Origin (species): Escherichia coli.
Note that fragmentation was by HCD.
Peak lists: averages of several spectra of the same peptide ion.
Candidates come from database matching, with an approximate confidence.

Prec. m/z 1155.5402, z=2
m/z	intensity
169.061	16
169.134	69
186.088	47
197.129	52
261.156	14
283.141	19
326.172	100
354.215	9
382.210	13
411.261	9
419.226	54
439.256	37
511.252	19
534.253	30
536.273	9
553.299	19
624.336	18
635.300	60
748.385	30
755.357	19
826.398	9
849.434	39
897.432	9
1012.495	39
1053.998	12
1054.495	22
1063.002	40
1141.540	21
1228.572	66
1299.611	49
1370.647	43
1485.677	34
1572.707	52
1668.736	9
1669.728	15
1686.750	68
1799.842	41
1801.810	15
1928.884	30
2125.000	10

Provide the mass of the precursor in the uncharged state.
The expression (m/z − 1.00728) × 2 evaluates to 2309.066 Da.

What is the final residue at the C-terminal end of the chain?
K, lysine.

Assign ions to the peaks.
261.156	y2 +NK
419.226	y4 +GT
534.253	y5 +D
635.300	y6 +T
748.385	y7 +L
849.434	y8 +T
1012.495	y9 +Y
1141.540	y10 +E
1228.572	y11 +S
1299.611	y12 +A
1370.647	y13 +A
1485.677	y14 +D
1572.707	y15 +S
1686.750	y16 +N
1799.842	y17 +L
1928.884	y18 +E
2125.000	y20 +PV
1063.002	y20++
186.088	b2 +GQ
283.141	b3 +P
382.210	b4 +V
511.252	b5 +E
624.336	b6 +L
1668.736	y16-H2O
1669.728	y16-NH3
1053.998	y20-H2O++
1054.495	y20-NH3++
169.061	b2-NH3
354.215	a4
169.134	internal PV-CO
197.129	internal PV
326.172	internal PVE
439.256	internal PVEL
553.299	internal PVELN

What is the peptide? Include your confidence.
GQPVELNSDAASEYTLTDGTNK (confident, 99%)

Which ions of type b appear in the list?
b2, b3, b4, b5 and b6.

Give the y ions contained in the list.
y2, y4, y5, y6, y7, y8, y9, y10, y11, y12, y13, y14, y15, y16, y17, y18 and y20.

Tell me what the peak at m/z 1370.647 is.
m/z 1370.647 is assigned as y13, that is, the last 13 residues (AASEYTLTDGTNK), charge 1+.